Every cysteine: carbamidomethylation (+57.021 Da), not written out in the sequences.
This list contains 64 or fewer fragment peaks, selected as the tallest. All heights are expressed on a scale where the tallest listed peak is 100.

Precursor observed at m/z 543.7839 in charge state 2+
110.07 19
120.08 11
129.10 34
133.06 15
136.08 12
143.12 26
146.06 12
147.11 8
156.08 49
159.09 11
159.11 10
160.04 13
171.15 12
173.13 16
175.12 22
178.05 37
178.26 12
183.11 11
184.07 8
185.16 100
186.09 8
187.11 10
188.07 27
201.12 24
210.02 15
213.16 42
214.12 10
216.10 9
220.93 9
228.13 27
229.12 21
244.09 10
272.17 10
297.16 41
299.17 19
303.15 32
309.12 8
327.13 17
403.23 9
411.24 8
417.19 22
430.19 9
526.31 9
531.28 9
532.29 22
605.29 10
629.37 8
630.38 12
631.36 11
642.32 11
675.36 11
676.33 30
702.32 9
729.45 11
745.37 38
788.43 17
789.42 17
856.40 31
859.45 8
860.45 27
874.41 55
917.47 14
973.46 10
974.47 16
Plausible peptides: {"IVESQINFH": "very strong"}
Modifications: none; Chemical formula: C49H75N13O15; Calculated mass: 1085.5506 Da; Mass error: +2.5 ppm; Bond coverage: 5 of 8; Neutral mass: 1085.553 Da; Specificity: one end was not made by the enzyme; Residues whose order the peaks leave open: I1-V2, S4-I6
Peak annotations:
110.07 19 imm(H)
120.08 11 imm(F)
129.10 34 unassigned
133.06 15 unassigned
136.08 12 unassigned
143.12 26 unassigned
146.06 12 unassigned
147.11 8 unassigned
156.08 49 y1
159.09 11 unassigned
159.11 10 unassigned
160.04 13 unassigned
171.15 12 unassigned
173.13 16 unassigned
175.12 22 unassigned
178.05 37 unassigned
178.26 12 unassigned
183.11 11 unassigned
184.07 8 unassigned
185.16 100 a2
186.09 8 unassigned
187.11 10 unassigned
188.07 27 unassigned
201.12 24 unassigned
210.02 15 unassigned
213.16 42 b2
214.12 10 unassigned
216.10 9 unassigned
220.93 9 unassigned
228.13 27 unassigned
229.12 21 unassigned
244.09 10 unassigned
272.17 10 unassigned
297.16 41 unassigned
299.17 19 unassigned
303.15 32 y2
309.12 8 unassigned
327.13 17 unassigned
403.23 9 unassigned
411.24 8 unassigned
417.19 22 y3
430.19 9 unassigned
526.31 9 unassigned
531.28 9 unassigned
532.29 22 unassigned
605.29 10 unassigned
629.37 8 unassigned
630.38 12 unassigned
631.36 11 unassigned
642.32 11 unassigned
675.36 11 unassigned
676.33 30 unassigned
702.32 9 unassigned
729.45 11 unassigned
745.37 38 y6
788.43 17 unassigned
789.42 17 unassigned
856.40 31 y7-H2O
859.45 8 unassigned
860.45 27 unassigned
874.41 55 y7
917.47 14 unassigned
973.46 10 unassigned
974.47 16 unassigned

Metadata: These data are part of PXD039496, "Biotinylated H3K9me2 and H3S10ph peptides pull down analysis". Sample organism: Mus musculus. Recorded for this sample: strain: EGFP-SSC cell line; material: spermatogonial stem cell lysate; treatment: H3S10ph peptide bait; time: 48 h differentiation co-culture; extract: biotin-streptavidin peptide pull-down, on-bead digest. The digest was prepared with trypsin. What were the spectra measured on? Orbitrap Fusion Lumos. Charge deconvolution was applied to those fragments whose charge was readable.